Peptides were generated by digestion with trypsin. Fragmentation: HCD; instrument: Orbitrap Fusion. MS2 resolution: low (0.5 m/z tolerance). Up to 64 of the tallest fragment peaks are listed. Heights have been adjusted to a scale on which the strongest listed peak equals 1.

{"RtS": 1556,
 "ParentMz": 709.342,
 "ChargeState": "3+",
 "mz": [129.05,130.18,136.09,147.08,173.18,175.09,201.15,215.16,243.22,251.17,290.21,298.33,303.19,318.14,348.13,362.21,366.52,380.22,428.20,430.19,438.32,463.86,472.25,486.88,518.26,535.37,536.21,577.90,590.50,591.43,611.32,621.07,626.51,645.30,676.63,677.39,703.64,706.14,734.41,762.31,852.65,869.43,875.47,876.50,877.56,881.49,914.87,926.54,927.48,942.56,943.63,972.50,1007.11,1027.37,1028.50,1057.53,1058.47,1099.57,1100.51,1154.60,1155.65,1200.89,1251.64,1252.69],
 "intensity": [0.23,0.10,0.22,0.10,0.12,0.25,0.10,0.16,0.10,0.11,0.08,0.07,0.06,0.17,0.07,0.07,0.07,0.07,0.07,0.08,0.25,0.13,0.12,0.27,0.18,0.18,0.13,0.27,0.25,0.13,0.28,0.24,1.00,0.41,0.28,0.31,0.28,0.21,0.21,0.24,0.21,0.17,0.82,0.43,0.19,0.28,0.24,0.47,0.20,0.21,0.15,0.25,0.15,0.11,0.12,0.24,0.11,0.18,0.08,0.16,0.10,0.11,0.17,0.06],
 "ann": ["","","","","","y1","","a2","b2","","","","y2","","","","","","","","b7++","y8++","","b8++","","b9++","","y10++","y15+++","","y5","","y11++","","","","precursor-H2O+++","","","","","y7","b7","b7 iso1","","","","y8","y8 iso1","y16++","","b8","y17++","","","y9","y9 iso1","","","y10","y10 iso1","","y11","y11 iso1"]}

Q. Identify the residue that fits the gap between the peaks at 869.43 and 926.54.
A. The separation is 57.11, consistent with glycine (G) at residue mass 57.02.

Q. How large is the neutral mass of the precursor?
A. With 1.00728 as the proton mass, (m/z − 1.00728) × 3 = 2125.004 Da.

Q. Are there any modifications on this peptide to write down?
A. No reportable modification.

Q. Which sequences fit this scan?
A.
1. LEDFRVDPPMGEEGNHKR (99%)

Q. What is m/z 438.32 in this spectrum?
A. mz=438.32; ion=b7++; description=the first 7 residues (LEDFRVD), charge 2+

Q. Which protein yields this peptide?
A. La-related protein 1 (LARP1, Q6PKG0), residues 1021 to 1038.

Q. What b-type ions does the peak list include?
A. b2, b7, b8 and b9.